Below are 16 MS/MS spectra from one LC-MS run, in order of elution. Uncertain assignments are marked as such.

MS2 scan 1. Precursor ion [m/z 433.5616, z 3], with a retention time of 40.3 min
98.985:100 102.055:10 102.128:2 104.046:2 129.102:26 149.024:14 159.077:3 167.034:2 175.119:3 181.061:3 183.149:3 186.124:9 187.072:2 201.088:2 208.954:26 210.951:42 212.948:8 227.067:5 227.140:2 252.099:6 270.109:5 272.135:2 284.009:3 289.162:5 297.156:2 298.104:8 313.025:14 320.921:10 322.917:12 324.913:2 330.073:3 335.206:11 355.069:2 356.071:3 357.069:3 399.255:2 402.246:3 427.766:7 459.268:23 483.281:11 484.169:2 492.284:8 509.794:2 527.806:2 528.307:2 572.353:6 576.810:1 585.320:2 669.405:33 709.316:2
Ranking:
1. EN[Deamidated]AEGKPLGINR (confident, 99%)
PTMs: deamidation on N2
Fragment matches:
102.055,a1
175.119,y1
227.067,b2-H2O
272.135,y2-NH3
289.162,y2
298.104,b3-H2O
335.206,y6++
399.255,y7++
402.246,y3
427.766,y8++
459.268,y4
483.281,y9-H2O++
484.169,b5-H2O
492.284,y9++
527.806,y10++
528.307,y10++ iso1
572.353,y5
576.810,y11-NH3++
585.320,y11++
669.405,y6
709.316,b7-H2O

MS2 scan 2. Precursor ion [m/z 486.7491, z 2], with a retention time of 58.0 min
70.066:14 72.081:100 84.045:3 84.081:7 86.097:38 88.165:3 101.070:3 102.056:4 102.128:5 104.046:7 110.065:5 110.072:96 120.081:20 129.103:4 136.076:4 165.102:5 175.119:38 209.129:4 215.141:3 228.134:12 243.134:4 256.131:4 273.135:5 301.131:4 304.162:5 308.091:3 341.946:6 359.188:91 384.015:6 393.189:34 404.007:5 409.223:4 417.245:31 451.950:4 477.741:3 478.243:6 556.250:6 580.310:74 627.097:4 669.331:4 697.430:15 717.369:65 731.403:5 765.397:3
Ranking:
1. [Formyl]-GAVHYLER (leaning, 65%)
Fragment matches:
72.081,immonium V
84.045,immonium E-H2O
86.097,immonium L/I
102.056,immonium E
110.072,immonium H
136.076,immonium Y
175.119,y1
215.141,LE-CO internal
228.134,a3
243.134,LE internal
256.131,b3
273.135,HY-CO internal
301.131,HY internal
304.162,y2
359.188,y5++
393.189,b4
417.245,y3
477.741,precursor-H2O++
556.250,b5
580.310,y4
669.331,b6
717.369,y5

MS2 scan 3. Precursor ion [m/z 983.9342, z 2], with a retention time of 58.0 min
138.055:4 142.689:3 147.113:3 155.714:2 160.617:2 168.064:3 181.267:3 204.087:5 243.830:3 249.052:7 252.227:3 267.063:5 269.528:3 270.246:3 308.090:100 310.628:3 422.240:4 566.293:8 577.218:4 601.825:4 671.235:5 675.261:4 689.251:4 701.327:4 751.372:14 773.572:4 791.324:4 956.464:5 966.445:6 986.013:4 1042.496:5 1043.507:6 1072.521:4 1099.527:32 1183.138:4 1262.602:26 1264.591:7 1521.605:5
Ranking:
1. SSSSNNQYGSGFGQGSAGFK (fairly confident, 90%)
PTMs: none
Fragment matches:
147.113,y1
422.240,y4
566.293,y6
577.218,b6
751.372,y8
1042.496,y11
1043.507,y11 iso1
1099.527,y12

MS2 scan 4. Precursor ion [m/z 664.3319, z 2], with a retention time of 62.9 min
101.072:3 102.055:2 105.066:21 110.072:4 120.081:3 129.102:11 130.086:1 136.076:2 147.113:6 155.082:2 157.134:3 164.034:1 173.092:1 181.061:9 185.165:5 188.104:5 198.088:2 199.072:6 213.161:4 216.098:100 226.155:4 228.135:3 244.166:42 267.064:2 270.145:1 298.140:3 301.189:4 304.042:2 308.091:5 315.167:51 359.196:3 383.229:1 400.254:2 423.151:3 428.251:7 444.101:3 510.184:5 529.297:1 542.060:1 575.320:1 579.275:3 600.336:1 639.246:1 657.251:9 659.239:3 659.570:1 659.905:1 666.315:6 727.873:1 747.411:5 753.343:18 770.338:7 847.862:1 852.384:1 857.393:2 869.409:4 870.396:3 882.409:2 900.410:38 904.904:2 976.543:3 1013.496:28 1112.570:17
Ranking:
1. SQVIFSSGYDPK (leaning, 75%)
Fragment matches:
101.072,immonium Q
120.081,immonium F
129.102,y1-H2O
130.086,y1-NH3
136.076,immonium Y
147.113,y1
185.165,VI-CO internal
188.104,a2
198.088,b2-H2O
199.072,b2-NH3
213.161,VI internal
216.098,b2
226.155,y2-H2O
228.135,QV internal
244.166,y2
298.140,b3-NH3
315.167,b3
359.196,y3
400.254,a4
423.151,SGYD internal
428.251,b4
575.320,b5
579.275,y5
666.315,y6
753.343,y7
882.409,y8-H2O
900.410,y8
1013.496,y9
1112.570,y10

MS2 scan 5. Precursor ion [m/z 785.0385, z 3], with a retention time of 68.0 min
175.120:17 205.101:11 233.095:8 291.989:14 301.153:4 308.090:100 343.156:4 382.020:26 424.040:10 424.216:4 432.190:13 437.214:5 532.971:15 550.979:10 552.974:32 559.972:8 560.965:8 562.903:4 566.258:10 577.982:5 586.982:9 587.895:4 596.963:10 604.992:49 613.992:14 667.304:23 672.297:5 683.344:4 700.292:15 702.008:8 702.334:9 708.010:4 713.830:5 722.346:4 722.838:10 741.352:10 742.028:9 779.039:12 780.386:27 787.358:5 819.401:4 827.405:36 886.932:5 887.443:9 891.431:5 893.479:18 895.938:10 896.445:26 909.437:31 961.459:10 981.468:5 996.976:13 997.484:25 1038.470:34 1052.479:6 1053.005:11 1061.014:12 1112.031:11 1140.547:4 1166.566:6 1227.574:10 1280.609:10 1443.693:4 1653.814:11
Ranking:
1. MTQAMHPLYNKEELTEFDR (confident, 99%)
PTMs: none
Fragment matches:
175.120,y1
205.101,a2
233.095,b2
301.153,TQA internal
432.190,b4
437.214,y3
566.258,y4
667.304,y5
672.297,a6
700.292,b6
713.830,b12-H2O++
722.346,y11++
722.838,b12++
741.352,y18+++
779.039,precursor-H2O+++
780.386,y6
787.358,b13++
827.405,y13++
886.932,y14-H2O++
891.431,y7-H2O
895.938,y14++
909.437,y7
961.459,y15++
996.976,y16++
997.484,y16++ iso1
1038.470,y8
1052.479,y17-NH3++
1061.014,y17++
1166.566,y9
1280.609,y10
1443.693,y11
1653.814,y13

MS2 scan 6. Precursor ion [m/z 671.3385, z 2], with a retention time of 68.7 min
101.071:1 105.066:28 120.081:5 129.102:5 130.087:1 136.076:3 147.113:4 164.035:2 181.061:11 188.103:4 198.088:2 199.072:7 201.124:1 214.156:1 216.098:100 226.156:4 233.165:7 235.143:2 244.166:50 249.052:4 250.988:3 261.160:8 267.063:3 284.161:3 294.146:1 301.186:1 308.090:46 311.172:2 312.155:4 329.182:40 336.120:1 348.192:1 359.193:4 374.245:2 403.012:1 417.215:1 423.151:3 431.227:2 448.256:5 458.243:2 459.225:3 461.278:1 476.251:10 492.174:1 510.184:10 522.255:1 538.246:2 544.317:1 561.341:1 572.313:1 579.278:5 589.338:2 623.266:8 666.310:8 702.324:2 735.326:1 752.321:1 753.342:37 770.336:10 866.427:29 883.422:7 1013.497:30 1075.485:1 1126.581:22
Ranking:
1. SQLFISSGYDPK (leaning, 75%)
Fragment matches:
101.071,immonium Q
120.081,immonium F
129.102,y1-H2O
130.087,y1-NH3
136.076,immonium Y
147.113,y1
188.103,a2
198.088,b2-H2O
199.072,b2-NH3
201.124,IS internal
216.098,b2
226.156,y2-H2O
233.165,LF-CO internal
244.166,y2
261.160,LF internal
301.186,a3
311.172,b3-H2O
312.155,b3-NH3
329.182,b3
336.120,GYD internal
348.192,FIS internal
359.193,y3
374.245,LFI internal
423.151,SGYD internal
448.256,a4
458.243,b4-H2O
459.225,b4-NH3
461.278,LFIS internal
476.251,b4
522.255,y4
561.341,a5
572.313,b5-NH3
579.278,y5
589.338,b5
666.310,y6
735.326,y7-H2O
753.342,y7
866.427,y8
1013.497,y9
1126.581,y10

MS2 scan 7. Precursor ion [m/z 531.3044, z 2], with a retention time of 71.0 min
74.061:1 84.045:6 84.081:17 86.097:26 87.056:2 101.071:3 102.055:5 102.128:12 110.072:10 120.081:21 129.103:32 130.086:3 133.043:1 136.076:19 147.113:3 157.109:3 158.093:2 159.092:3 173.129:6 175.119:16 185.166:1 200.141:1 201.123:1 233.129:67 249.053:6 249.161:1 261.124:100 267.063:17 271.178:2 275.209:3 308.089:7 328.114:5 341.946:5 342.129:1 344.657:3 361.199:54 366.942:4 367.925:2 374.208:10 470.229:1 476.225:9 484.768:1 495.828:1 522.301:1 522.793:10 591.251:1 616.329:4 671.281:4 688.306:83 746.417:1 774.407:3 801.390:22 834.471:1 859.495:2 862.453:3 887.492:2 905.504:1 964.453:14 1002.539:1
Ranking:
1. RAAAFWALR (leaning, 65%)
Fragment matches:
86.097,immonium L/I
120.081,immonium F
157.109,y1-H2O
158.093,y1-NH3
159.092,immonium W
175.119,y1
271.178,y2-NH3
522.301,precursor-H2O++
522.793,precursor-NH3++
746.417,a7
774.407,b7
834.471,y7
859.495,a8
887.492,b8
905.504,y8

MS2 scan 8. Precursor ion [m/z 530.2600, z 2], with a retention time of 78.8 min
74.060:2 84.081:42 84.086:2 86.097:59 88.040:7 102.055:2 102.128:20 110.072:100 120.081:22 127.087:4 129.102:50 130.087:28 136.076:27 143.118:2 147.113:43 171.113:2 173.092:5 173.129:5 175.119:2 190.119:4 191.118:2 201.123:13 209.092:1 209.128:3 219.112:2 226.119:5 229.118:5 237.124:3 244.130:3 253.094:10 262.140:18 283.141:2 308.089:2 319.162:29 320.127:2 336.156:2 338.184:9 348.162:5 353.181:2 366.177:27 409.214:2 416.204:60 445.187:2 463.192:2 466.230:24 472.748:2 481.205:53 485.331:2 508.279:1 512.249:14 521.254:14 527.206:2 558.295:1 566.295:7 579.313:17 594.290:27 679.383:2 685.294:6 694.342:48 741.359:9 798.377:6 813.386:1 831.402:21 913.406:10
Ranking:
1. [Formyl]-SLHDIFGDK (fairly confident, 85%)
PTMs: formylation on the N-terminus
Fragment matches:
84.081,immonium K-NH3
86.097,immonium L/I
88.040,a1
110.072,immonium H
120.081,immonium F
129.102,y1-H2O
130.087,y1-NH3
147.113,y1
201.123,a2
229.118,b2
244.130,y2-H2O
253.094,HD internal
262.140,y2
319.162,y3
320.127,FGD internal
338.184,a3
366.177,b3
416.204,y7++
463.192,b4-H2O
466.230,y4
472.748,y8++
481.205,b4
521.254,precursor-H2O++
566.295,a5
579.313,y5
594.290,b5
694.342,y6
741.359,b6
798.377,b7
813.386,y7-H2O
831.402,y7
913.406,b8

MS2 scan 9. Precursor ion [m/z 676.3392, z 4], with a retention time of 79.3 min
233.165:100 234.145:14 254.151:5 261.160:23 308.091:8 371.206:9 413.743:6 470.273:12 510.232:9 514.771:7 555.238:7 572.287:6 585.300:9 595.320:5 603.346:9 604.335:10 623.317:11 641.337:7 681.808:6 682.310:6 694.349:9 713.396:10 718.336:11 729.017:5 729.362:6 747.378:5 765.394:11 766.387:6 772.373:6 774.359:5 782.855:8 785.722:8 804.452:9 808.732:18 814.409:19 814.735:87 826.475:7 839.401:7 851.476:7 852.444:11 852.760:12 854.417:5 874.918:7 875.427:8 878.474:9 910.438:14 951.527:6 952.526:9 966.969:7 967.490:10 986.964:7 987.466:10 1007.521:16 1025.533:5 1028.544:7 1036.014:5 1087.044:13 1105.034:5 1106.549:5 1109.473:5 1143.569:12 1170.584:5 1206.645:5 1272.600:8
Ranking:
1. FISGLN[Deamidated]HLAALEYEDSDIKDVHSK (fairly confident, 90%)
PTMs: deamidation on N6
Fragment matches:
233.165,a2
234.145,y2
261.160,b2
371.206,y3
413.743,y7++
470.273,y4
514.771,y9++
572.287,y10++
585.300,y5
713.396,y6
718.336,y12++
729.017,y19+++
774.359,y13-NH3++
782.855,y13++
785.722,y21+++
814.735,y22+++
826.475,y7
839.401,y14++
852.760,b23+++
874.918,y15++
875.427,y15++ iso1
910.438,y16++
966.969,y17++
986.964,b18-NH3++
987.466,b18-NH3++ iso1
1007.521,b10-H2O
1025.533,b10
1028.544,y9
1143.569,y10
1272.600,y11

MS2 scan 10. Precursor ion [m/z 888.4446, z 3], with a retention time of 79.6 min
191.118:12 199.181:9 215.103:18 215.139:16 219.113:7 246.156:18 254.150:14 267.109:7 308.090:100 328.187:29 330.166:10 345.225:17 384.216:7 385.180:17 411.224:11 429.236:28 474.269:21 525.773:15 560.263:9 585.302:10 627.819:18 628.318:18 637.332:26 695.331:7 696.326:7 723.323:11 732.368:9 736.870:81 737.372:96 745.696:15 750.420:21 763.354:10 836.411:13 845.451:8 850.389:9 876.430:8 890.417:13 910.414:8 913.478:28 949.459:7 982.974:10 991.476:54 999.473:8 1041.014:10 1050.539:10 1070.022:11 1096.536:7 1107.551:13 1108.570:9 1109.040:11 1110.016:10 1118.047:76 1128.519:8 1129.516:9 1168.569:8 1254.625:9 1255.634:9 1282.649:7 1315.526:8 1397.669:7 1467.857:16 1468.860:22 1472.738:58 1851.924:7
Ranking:
1. VDLTPGVPYSHTAHDVELFTVTQH (fairly confident, 90%)
PTMs: none
Fragment matches:
215.103,b2
254.150,PGV internal
267.109,y2-NH3
328.187,b3
330.166,DLT internal
385.180,y3
411.224,b4-H2O
429.236,b4
585.302,y5
732.368,y6
836.411,b16-H2O++
845.451,y7
991.476,y17++
1041.014,y18++
1109.040,y20-H2O++
1118.047,y20++
1168.569,y21++
1254.625,b23++

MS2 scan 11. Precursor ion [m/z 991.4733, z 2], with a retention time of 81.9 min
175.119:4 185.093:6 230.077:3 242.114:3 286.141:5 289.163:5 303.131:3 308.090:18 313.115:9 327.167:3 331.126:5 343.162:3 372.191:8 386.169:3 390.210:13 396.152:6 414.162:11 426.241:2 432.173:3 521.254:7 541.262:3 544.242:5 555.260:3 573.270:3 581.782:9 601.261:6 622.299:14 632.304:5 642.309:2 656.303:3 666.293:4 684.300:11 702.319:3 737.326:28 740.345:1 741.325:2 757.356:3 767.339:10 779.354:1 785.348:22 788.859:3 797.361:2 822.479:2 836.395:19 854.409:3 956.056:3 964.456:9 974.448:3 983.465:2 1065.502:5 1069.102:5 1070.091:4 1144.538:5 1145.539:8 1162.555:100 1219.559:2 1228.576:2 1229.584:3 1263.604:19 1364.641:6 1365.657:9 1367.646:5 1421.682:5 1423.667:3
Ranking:
1. QFLN[Deamidated]GGTTPTQVDTMTNR (fairly confident, 90%)
PTMs: deamidation on N4
Fragment matches:
175.119,y1
230.077,N[Deamidated]GG internal
286.141,LN[Deamidated]G internal
289.163,y2
327.167,PTQ internal
331.126,N[Deamidated]GGT internal
343.162,QVD internal
372.191,b3-NH3
390.210,y3
521.254,y4
541.262,PTQVD internal
544.242,b5-NH3
573.270,y10-NH3++
581.782,y10++
601.261,b6-NH3
622.299,y5
632.304,y11++
642.309,PTQVDT internal
737.326,y6
797.361,y15++
836.395,y7
964.456,y8
1065.502,y9
1144.538,y10-H2O
1162.555,y10
1228.576,b12-NH3
1229.584,b12-NH3 iso1
1263.604,y11
1364.641,y12
1421.682,y13

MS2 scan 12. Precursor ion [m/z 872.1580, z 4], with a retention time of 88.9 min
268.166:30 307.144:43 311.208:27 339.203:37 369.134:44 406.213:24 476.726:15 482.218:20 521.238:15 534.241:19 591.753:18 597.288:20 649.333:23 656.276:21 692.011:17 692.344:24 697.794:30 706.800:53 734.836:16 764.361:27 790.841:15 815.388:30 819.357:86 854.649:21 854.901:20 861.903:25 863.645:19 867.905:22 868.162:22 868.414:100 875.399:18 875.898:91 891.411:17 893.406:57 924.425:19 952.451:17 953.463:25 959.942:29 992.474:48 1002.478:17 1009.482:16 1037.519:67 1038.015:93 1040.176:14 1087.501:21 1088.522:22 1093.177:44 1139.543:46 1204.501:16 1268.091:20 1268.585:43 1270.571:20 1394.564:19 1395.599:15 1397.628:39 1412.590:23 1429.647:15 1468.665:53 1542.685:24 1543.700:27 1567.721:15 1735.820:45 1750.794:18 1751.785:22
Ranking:
1. AHC[Carbamidomethyl]IYGLHN[Deamidated]DETPAGLPAVAEEFVEDKDVC[Carbamidomethyl]K (confident, 98%)
PTMs: carbamidomethylation on C3, deamidation on N9 and carbamidomethylation on C30
Fragment matches:
268.166,GLP internal
307.144,y2
339.203,PAGL internal
369.134,b3
406.213,y3
476.726,b8++
482.218,b4
521.238,y4
534.241,b9++
591.753,b10++
597.288,PAVAEE internal
649.333,y5
656.276,b11++
692.011,y19+++
692.344,y19+++ iso1
697.794,b12-H2O++
706.800,b12++
734.836,y12++
764.361,y6
790.841,b14++
815.388,b7
819.357,b15++
867.905,precursor-NH3++++
868.162,precursor-NH3++++ iso1
868.414,y15++
875.399,y7-H2O
875.898,b16++
893.406,y7
924.425,b17++
952.451,b8
953.463,y17++
959.942,b18++
992.474,y8
1009.482,b19++
1037.519,y19++
1038.015,y19++ iso1
1093.177,y29+++
1139.543,y9
1268.585,y10
1397.628,y11
1412.590,b12
1468.665,y12
1567.721,y13
1735.820,y15
1750.794,b16
1751.785,b16 iso1

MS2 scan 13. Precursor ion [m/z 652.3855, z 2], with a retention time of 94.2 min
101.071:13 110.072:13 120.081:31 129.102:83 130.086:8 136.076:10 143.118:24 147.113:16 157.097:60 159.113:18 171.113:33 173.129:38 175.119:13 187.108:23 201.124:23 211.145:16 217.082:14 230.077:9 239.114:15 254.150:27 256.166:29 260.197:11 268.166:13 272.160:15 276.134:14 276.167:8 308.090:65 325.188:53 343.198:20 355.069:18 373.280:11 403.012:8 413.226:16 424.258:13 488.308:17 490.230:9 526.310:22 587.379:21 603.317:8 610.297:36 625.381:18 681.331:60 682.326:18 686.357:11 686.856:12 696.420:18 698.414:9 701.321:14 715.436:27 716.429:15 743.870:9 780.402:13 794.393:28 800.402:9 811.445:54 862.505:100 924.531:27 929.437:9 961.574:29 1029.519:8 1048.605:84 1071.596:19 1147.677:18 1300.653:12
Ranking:
1. GVVSVFQLDLVK (leaning, 75%)
Fragment matches:
101.071,immonium Q
120.081,immonium F
129.102,a2
130.086,y1-NH3
147.113,y1
157.097,b2
256.166,b3
325.188,b4-H2O
343.198,b4
424.258,b5-H2O
587.379,y5
698.414,y6-NH3
715.436,y6
862.505,y7
961.574,y8
1048.605,y9
1147.677,y10

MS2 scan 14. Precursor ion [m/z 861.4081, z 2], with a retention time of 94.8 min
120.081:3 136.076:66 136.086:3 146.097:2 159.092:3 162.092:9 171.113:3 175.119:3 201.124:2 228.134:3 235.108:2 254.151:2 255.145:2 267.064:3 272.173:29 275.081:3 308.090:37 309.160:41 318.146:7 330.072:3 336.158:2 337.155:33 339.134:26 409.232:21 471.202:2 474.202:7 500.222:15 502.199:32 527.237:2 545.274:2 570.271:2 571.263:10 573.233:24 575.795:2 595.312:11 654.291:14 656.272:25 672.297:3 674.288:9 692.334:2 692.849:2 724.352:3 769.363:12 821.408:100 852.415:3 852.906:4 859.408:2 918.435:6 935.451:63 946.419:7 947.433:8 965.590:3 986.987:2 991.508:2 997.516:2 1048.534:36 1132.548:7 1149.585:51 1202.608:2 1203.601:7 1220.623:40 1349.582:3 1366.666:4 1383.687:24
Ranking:
1. [Formyl]-FYYATLNPEWHPR (fairly confident, 85%)
PTMs: formylation on the N-terminus
Fragment matches:
120.081,immonium F
136.076,immonium Y
159.092,immonium W
175.119,y1
228.134,LN internal
235.108,YA internal
255.145,y2-NH3
272.173,y2
318.146,YAT-H2O internal
336.158,YAT internal
339.134,b2
409.232,y3
474.202,a3
502.199,b3
573.233,b4
595.312,y4
656.272,b5-H2O
674.288,b5
724.352,y5
769.363,b6-H2O
821.408,y6
935.451,y7
1048.534,y8
1132.548,y9-NH3
1149.585,y9
1202.608,y10-H2O
1203.601,y10-NH3
1220.623,y10
1366.666,y11-NH3
1383.687,y11

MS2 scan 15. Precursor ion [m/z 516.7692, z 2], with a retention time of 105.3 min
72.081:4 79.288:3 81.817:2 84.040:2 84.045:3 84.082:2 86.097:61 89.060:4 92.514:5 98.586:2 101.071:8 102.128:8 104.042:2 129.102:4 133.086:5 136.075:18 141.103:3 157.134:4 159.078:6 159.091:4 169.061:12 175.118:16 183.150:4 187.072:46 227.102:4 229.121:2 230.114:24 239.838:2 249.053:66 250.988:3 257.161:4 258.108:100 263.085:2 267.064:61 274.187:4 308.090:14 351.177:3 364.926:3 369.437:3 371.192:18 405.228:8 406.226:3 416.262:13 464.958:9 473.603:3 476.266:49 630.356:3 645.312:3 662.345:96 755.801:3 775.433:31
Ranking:
1. [Formyl]-SAALWAMVR (fairly confident, 90%)
PTMs: formylation on the N-terminus
Fragment matches:
72.081,immonium V
86.097,immonium L/I
159.078,a2
159.091,immonium W
169.061,b2-H2O
175.118,y1
187.072,b2
230.114,a3
257.161,y2-NH3
258.108,b3
274.187,y2
371.192,b4
405.228,y3
476.266,y4
645.312,y5-NH3
662.345,y5
775.433,y6

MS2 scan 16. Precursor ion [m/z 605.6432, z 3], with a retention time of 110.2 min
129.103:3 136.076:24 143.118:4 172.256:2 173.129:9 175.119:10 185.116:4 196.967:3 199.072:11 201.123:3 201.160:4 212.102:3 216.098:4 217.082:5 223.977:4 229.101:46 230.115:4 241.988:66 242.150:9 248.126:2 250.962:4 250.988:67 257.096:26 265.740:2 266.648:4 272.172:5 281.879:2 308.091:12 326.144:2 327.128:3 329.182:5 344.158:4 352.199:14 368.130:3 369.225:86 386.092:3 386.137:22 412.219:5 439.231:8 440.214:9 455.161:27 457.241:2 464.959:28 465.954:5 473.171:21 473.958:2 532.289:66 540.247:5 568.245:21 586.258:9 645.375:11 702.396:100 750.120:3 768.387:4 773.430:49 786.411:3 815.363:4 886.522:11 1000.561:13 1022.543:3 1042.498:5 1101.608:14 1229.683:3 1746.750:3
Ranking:
1. C[Pyro-carbamidomethyl]LESIQTNLAGLYPPR (leaning, 75%)
Fragment matches:
136.076,immonium Y
173.129,SI-CO internal
175.119,y1
185.116,y3++
199.072,ES-H2O internal
201.123,SI internal
212.102,QT-H2O internal
216.098,TN internal
217.082,ES internal
229.101,a2
230.115,QT internal
242.150,IQ internal
257.096,b2
266.648,y4++
272.172,y2
326.144,QTN-H2O internal
329.182,SIQ internal
344.158,QTN internal
352.199,y3-NH3
368.130,b3-H2O
369.225,y3
386.137,b3
455.161,b4-H2O
457.241,IQTN internal
473.171,b4
532.289,y4
568.245,b5-H2O
586.258,b5
645.375,y5
702.396,y6
773.430,y7
815.363,b7
886.522,y8
1000.561,y9
1042.498,b9
1101.608,y10
1229.683,y11

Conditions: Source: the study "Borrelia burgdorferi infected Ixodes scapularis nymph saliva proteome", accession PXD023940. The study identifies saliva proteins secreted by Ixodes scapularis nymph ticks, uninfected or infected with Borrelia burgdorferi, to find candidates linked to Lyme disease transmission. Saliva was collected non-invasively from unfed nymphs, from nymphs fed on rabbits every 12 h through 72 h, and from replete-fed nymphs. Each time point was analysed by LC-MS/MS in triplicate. Sample details: organism: Ixodes scapularis; material: saliva. Proteins were digested with trypsin. Instrument for these spectra: Q Exactive.